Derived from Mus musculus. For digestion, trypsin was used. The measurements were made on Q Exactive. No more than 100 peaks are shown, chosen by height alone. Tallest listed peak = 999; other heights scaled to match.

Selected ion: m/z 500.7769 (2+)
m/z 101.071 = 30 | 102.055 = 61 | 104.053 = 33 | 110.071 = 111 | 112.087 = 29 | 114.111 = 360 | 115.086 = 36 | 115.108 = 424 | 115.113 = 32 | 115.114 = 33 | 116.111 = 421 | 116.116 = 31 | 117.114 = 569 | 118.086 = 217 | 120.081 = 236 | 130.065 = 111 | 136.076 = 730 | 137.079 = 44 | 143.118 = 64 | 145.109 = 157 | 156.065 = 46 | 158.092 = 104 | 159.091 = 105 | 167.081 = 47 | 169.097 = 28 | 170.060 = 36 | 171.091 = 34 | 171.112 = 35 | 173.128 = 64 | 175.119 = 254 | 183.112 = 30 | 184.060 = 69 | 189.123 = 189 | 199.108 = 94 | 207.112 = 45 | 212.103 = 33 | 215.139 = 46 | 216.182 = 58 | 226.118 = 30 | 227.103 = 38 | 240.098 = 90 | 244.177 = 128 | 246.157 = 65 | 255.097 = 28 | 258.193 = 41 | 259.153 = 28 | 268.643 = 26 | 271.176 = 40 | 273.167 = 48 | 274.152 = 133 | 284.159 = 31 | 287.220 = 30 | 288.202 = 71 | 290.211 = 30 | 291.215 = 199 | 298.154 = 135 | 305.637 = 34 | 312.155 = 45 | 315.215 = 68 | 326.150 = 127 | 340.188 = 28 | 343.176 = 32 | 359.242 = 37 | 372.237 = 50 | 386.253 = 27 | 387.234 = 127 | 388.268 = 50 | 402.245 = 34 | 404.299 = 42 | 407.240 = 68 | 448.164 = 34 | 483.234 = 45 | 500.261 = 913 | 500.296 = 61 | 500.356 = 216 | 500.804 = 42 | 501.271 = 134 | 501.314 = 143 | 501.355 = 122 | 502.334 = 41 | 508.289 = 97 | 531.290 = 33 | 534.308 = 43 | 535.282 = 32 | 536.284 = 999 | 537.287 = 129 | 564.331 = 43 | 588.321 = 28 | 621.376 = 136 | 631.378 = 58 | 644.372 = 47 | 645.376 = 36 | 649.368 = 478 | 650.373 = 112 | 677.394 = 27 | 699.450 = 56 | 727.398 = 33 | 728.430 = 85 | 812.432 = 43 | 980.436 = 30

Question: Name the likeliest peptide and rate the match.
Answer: (+144.10)-VYELYAV [fairly confident]

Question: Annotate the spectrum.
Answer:
536.28: b3+
136.08: imm(Y)
117.11: reporter ion
649.37: b4+
115.11: reporter ion
116.11: reporter ion
114.11: reporter ion
118.09: y1+
189.12: y2+
145.11: cleaved tag
621.38: a4+
537.29: b3+ isotope
244.18: b1+
650.37: b4+ isotope
508.29: a3+
407.24: b2+
102.06: imm(E)
216.18: a1+
137.08: imm(Y) isotope
812.43: b5+
171.11: y2-H2O+
115.11: reporter ion
115.11: reporter ion
116.12: reporter ion